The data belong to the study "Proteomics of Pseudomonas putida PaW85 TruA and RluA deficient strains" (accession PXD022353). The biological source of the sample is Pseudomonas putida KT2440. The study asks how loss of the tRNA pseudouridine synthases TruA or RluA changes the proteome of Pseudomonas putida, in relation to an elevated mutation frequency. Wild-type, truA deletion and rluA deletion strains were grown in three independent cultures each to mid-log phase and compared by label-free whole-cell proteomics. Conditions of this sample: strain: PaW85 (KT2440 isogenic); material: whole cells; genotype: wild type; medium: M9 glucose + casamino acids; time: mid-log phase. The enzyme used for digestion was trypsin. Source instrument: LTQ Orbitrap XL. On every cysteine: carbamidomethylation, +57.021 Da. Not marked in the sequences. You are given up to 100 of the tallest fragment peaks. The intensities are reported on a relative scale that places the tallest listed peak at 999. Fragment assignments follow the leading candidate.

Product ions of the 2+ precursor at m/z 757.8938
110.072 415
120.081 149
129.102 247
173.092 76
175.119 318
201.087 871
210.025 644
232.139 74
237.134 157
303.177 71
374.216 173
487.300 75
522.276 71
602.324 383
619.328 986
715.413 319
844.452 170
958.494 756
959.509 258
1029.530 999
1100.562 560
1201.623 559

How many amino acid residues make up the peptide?
Residues: 15.

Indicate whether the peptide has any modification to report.
The answer is no.

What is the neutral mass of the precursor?
1513.773 Da, the result of (m/z minus 1.00728) times 2.

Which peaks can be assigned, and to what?
173.092 (a2), 175.119 (y1), 201.087 (b2), 232.139 (y2), 303.177 (y3), 374.216 (y4), 487.300 (y5), 602.324 (y6), 715.413 (y7), 844.452 (y8), 958.494 (y9), 1029.530 (y10), 1100.562 (y11), 1201.623 (y12)

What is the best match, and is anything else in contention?
AELTAANELDLAAGR (confident, 99%)

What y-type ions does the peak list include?
y1, y2, y3, y4, y5, y6, y7, y8, y9, y10, y11 and y12.

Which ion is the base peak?
m/z 1029.530 represents y10, namely the last 10 residues (ANELDLAAGR), charge 1+.

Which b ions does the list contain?
b2.

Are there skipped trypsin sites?
No, none.